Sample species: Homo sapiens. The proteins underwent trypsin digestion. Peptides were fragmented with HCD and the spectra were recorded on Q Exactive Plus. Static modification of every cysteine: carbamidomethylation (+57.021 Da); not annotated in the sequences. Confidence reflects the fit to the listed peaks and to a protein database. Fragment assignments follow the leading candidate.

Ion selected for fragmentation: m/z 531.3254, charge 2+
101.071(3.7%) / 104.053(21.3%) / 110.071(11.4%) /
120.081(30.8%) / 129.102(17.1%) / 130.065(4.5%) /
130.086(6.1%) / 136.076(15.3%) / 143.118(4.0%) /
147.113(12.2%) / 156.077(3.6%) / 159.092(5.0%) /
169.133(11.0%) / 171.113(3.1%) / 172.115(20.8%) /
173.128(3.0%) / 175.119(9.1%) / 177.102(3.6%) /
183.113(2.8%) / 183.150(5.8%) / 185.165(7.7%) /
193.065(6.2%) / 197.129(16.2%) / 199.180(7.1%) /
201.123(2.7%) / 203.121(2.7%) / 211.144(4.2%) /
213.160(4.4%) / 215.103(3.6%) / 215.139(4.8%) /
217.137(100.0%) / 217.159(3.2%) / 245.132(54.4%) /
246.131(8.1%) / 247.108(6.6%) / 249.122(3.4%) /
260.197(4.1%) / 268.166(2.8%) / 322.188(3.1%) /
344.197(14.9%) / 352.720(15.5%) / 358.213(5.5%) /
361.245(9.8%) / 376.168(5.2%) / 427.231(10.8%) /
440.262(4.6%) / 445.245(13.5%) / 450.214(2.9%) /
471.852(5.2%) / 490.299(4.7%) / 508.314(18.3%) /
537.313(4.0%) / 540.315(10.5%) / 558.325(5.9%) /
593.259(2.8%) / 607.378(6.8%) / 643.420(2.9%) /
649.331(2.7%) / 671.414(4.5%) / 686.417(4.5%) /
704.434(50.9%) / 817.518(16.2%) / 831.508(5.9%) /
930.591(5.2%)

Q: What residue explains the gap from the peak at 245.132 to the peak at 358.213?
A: gap=113.081; residue=leucine or isoleucine (L/I); residue mass=113.084

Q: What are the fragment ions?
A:
mz,ion
147.113,y1 +K
260.197,y2 +L
361.245,y3 +T
508.314,y4 +F
607.378,y5 +V
704.434,y6 +P
352.720,y6 2+
817.518,y7 +L
930.591,y8 +L
245.132,b2 +ML
358.213,b3 +L
129.102,y1-H2O
130.086,y1-NH3
490.299,y4-H2O
686.417,y6-H2O
217.137,a2
169.133,PV-CO internal
183.150,LP-CO internal
197.129,PV internal
211.144,LP internal
215.139,TL internal
249.122,FT internal
344.197,PVF internal
445.245,PVFT internal
558.325,PVFTL internal
104.053,imm(M)
120.081,imm(F)

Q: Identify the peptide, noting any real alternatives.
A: MLLPVFTLK
Confidence: very high